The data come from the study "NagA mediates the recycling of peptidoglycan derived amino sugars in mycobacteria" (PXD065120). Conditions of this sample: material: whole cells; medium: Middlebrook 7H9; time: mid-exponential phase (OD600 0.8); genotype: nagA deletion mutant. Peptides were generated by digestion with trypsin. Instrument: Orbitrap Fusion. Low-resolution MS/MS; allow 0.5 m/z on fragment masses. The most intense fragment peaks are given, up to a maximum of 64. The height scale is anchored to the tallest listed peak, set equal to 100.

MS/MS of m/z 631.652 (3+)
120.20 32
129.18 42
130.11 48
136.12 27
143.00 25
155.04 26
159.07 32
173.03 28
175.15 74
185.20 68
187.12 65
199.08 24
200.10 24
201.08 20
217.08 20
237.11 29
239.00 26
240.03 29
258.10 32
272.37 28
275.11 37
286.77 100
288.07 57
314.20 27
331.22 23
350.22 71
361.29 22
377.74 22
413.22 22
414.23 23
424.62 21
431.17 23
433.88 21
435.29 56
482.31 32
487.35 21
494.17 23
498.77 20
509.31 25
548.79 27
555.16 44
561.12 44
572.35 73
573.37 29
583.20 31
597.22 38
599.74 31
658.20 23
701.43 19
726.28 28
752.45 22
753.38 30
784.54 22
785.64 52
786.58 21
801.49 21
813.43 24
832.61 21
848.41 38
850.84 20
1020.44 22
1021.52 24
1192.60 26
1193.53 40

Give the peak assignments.
175.15 → y1 +R
288.07 → y2 +L
435.29 → y3 +F
572.35 → y4 +H
286.77 → y4^2
848.41 → y6 +FE
482.31 → y7^2 +D
1020.44 → y8 +G
561.12 → y14^3
350.22 → b3 +IVH
487.35 → b4 +H
185.20 → a2
597.22 → y10^2 or b11^2
701.43 → y5 or b6
1192.60 → b11 or y10
120.20 → imm(F)
573.37 → y4+i

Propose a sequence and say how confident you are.
IVHHTLGDGDFEHFLR
Confidence: very strong, 99%
Competing matches: nothing close